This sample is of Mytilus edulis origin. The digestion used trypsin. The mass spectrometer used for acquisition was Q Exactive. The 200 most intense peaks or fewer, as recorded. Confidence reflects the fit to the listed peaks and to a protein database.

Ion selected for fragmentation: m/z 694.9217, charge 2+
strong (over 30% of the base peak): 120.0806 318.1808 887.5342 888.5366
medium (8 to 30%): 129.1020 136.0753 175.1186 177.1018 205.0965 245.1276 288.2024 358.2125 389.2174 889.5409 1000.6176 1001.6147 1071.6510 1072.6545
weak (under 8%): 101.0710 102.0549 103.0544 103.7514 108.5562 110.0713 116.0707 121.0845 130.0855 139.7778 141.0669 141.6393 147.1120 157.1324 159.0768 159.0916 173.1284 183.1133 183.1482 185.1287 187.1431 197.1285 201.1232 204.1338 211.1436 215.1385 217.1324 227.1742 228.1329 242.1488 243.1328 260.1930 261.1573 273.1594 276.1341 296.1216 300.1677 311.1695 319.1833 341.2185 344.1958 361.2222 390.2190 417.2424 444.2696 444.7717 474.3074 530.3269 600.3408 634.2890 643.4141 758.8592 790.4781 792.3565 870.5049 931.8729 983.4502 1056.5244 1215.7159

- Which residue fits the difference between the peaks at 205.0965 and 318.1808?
  Between the peaks lies a gap of 113.0843, matching leucine or isoleucine (L/I), for which the residue mass is 113.0841.

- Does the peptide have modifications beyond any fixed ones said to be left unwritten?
  Modifications to report: none.

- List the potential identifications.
  GFLAIPFLLELR (confidence 99%)

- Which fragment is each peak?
    102.0549 E immonium
  120.0806 F immonium
  121.0845 F immonium 13C
  157.1324 internal-LA-CO
  175.1186 y1
  177.1018 a2
  183.1482 internal-IP-CO
  185.1287 internal-LA
  205.0965 b2
  211.1436 internal-IP
  215.1385 internal-LE-CO
  217.1324 internal-PF-CO
  227.1742 internal-LL
  243.1328 internal-LE
  245.1276 internal-PF
  261.1573 internal-FL
  288.2024 y2
  300.1677 b3-H2O
  318.1808 b3
  319.1833 b3 13C
  358.2125 internal-IPF
  361.2222 a4
  389.2174 b4
  390.2190 b4 13C
  417.2424 y3
  444.2696 y7^2
  530.3269 y4
  600.3408 internal-PFLLE
  643.4141 y5
  790.4781 y6
  870.5049 y7-NH3
  887.5342 y7
  888.5366 y7 13C
  889.5409 y7 13C2
  1000.6176 y8
  1001.6147 y8 13C
  1071.6510 y9
  1072.6545 y9 13C

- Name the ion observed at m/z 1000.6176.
  For m/z 1000.6176, the assignment is y8: the last 8 residues (IPFLLELR), charge 1+.

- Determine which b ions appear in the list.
  b2, b3 and b4.